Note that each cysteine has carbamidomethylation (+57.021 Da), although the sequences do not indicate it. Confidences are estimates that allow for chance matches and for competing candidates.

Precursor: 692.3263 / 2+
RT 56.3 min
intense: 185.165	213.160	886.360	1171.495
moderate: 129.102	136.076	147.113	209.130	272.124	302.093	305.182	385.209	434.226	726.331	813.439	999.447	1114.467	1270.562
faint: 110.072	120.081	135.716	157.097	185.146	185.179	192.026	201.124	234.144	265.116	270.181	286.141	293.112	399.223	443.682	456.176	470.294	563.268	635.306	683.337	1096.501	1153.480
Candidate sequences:
- LVGDICYEEASK | 0.99
Modified residues: only the fixed ones | Bonds covered: 11 of 11
Identified fragments:
y1+ 147.11
y2+ 234.14
y3+ 305.18
y4+ 434.23
y5+ 563.27
y6+ 726.33
y7+ 886.36
y7++ 443.68
y8+ 999.45
y9+ 1114.47
y10+ 1171.50
y11+ 1270.56
b2+ 213.16
b3+ 270.18
b4+ 385.21
y1-H2O+ 129.10
y10-H2O+ 1153.48
a2+ 185.17
VG internal 157.10
YE-CO internal 265.12
VGD internal 272.12
GDI internal 286.14
YE internal 293.11
imm Y 136.08

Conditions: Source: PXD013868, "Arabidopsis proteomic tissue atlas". The sample material stems from Arabidopsis thaliana. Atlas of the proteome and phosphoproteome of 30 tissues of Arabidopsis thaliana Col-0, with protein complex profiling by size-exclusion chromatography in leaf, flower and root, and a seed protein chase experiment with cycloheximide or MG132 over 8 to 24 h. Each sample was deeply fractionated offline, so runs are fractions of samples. Sample conditions: strain: Columbia-0; genotype: wild type. The peptides come from proteins digested with trypsin. Peptides were fragmented with HCD and the spectra were recorded on Q Exactive HF.